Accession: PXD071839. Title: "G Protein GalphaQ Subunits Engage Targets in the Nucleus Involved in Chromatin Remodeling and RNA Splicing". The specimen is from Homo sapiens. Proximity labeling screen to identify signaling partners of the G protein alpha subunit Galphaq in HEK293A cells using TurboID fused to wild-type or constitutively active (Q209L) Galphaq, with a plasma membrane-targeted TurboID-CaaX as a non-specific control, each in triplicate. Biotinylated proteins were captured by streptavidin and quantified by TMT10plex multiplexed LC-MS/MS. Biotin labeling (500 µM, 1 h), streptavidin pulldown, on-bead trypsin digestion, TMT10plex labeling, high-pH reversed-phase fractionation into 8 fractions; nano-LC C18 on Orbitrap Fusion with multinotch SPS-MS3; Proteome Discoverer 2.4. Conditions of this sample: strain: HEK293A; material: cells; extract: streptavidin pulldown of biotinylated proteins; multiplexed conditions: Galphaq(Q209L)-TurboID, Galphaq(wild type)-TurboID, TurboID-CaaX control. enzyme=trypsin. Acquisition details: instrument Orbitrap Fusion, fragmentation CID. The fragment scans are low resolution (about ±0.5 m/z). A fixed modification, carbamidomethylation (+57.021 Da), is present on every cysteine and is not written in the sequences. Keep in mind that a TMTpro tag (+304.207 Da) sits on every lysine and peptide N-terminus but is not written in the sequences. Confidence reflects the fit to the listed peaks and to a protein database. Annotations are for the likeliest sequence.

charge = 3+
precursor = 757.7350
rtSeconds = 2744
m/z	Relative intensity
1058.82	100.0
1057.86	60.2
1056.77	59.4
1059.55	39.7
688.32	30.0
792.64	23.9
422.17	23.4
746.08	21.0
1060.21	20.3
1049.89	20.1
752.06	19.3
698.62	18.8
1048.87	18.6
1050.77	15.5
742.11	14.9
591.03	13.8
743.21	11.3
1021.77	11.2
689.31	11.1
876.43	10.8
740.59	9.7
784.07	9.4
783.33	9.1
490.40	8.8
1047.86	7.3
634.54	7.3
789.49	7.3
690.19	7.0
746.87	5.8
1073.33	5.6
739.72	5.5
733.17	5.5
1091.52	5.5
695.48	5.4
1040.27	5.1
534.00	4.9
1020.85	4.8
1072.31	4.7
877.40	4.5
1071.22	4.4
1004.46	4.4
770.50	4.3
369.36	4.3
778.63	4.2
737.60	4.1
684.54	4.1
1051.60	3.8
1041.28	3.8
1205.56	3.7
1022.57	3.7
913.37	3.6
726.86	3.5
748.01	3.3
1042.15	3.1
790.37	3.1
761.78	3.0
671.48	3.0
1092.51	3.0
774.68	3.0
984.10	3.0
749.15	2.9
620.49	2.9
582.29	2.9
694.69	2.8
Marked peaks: 490.40 = b3++; 591.03 = b5++ or y6+; 688.32 = y7+; 689.31 = y7+ 13C; 698.62 = b7++; 737.60 = b1+; 742.11 = b8++; 752.06 = parent-H2O+++; 783.33 = b9-H2O++; 789.49 = y8+; 790.37 = y8+ 13C; 792.64 = b9++; 876.43 = y9+; 877.40 = y9+ 13C; 1004.46 = y10+; 1048.87 = b15++ or b4-H2O+; 1091.52 = y11+; 1092.51 = y11+ 13C; 1205.56 = y12+
ID: KQNSNSQSTPGSSGQR (confidence 99%)
Mods: only the fixed ones
Elemental formula: C79[13C]14H157N27[15N]4O34
Theoretical neutral mass: 2270.1860 Da
Precursor mass error: -1.3 ppm
Bond coverage: 8 of 15
Measured neutral mass: 2270.183 Da
Residues whose order the peaks leave open: Q2-N3, P10-R16